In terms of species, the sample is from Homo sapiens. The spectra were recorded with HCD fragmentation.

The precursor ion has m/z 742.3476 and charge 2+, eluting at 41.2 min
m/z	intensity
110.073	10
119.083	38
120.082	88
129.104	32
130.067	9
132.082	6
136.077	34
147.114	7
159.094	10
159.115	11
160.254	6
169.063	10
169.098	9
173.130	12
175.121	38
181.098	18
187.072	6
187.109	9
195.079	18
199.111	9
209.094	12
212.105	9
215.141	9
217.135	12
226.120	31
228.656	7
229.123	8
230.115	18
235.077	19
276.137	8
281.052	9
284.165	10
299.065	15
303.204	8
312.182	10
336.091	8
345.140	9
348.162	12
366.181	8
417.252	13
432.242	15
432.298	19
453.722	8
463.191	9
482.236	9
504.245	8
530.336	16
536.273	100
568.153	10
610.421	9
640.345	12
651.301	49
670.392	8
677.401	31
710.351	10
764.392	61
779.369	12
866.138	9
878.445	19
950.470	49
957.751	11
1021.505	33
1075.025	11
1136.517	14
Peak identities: 110.073 = imm. H, 159.094 = imm. W, 175.121 = y1+, 235.077 = b2+, 284.165 = b3-CH4SO+, 312.182 = y2+, 348.162 = b3+, 463.191 = b4+, 536.273 = y4+, 651.301 = y5+, 710.351 = parent-CH4SO++, 764.392 = y6+, 950.470 = y7+, 1021.505 = y8+
Shortlist:
1. M(+15.99)SLDAWLDSHHR 99%
PTMs: oxidation on M1
Molecular formula: C63H94N20O20S
Precursor error: +8.9 ppm
Matched intensity: 37%
Protein: 3-hydroxyanthranilate 3,4-dioxygenase (HAAO, P46952)
Location: 181-192
Protein's organism: Homo sapiens
Precursor neutral mass: 1482.681 Da
Residues whose order the peaks leave open: M1-S2, S9-H10